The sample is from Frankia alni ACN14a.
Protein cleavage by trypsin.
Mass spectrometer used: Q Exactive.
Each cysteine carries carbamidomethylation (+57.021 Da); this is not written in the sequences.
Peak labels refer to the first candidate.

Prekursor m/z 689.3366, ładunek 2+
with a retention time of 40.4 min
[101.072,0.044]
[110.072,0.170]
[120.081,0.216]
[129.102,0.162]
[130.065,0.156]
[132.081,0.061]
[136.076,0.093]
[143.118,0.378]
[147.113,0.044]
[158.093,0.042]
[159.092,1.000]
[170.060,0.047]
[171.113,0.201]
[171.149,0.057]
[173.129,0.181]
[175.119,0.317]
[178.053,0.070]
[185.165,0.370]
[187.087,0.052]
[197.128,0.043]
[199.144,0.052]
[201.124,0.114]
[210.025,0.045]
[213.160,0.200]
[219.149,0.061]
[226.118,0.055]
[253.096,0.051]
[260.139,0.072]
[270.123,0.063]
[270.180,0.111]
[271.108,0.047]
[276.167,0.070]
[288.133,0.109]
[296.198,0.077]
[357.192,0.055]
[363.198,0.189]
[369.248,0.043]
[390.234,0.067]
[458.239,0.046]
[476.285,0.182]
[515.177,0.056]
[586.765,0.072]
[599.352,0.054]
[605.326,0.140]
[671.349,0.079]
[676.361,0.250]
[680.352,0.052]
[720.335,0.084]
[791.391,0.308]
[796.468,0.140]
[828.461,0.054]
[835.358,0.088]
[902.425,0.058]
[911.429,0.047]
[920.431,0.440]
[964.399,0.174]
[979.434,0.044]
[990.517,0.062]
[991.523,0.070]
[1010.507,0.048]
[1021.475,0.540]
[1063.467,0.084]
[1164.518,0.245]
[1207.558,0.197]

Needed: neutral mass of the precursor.
Applying (m/z − 1.00728) × 2 yields 1376.659 Da.

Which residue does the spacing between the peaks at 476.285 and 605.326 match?
The residue matching the gap of 129.041 is glutamate (E), residue mass 129.043.

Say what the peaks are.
[(175.119, "y1"), (276.167, "y2"), (363.198, "y3"), (476.285, "y4"), (605.326, "y5"), (676.361, "y6"), (791.391, "y7"), (920.431, "y8"), (1021.475, "y9"), (1207.558, "y10"), (171.113, "b2"), (357.192, "b3"), (458.239, "b4"), (158.093, "y1-NH3"), (902.425, "y8-H2O"), (143.118, "a2"), (173.129, "int LS-CO"), (201.124, "int LS"), (260.139, "int WT-CO"), (270.123, "int WT-H2O"), (288.133, "int WT"), (159.092, "W immonium")]

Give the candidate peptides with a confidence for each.
AVWTEDAELSTR [99%]
Further peaks fit a co-eluting peptide: IVTVEDEEWTR, 2+, precursor 688.84. Ions: b2 213.160, y5 720.335, y6 835.358, y7 964.399, y8 1063.467, y9 1164.518